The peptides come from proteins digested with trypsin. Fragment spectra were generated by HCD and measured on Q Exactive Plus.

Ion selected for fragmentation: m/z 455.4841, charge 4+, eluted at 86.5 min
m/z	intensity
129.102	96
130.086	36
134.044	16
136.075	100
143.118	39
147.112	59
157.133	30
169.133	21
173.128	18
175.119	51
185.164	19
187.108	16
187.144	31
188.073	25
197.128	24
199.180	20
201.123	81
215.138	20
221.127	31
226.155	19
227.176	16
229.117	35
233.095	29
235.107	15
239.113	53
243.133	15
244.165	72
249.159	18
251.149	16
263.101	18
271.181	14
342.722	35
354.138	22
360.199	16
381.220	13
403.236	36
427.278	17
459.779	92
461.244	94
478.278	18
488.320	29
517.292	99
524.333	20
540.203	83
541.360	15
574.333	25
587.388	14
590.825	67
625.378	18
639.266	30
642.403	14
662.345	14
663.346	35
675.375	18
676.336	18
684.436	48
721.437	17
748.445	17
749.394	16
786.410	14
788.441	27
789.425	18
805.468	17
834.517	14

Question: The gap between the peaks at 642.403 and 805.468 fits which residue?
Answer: Gap 163.065: tyrosine (Y), residue mass 163.063.

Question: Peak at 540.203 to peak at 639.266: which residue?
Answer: Observed 99.063, residue mass 99.068, matched to valine (V).

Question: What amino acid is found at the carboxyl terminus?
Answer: R, that is, arginine.

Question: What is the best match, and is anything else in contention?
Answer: THN[+0.9840]DAVFDIYTPRIR
Reliability: near certain

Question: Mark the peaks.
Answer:
immonium Y	136.075
y_1	175.119
b_2	239.113
y_4++	271.181
b_3	354.138
y_6++	403.236
y_3-NH3	427.278
y_7++	459.779
y_8++	517.292
y_4-NH3	524.333
b_5	540.203
y_4	541.360
y_9++	590.825
y_5-NH3	625.378
b_6	639.266
y_5	642.403
y_6-NH3	788.441
y_6	805.468

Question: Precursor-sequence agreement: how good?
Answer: Calculated m/z: 455.4838; error: +0.7 ppm.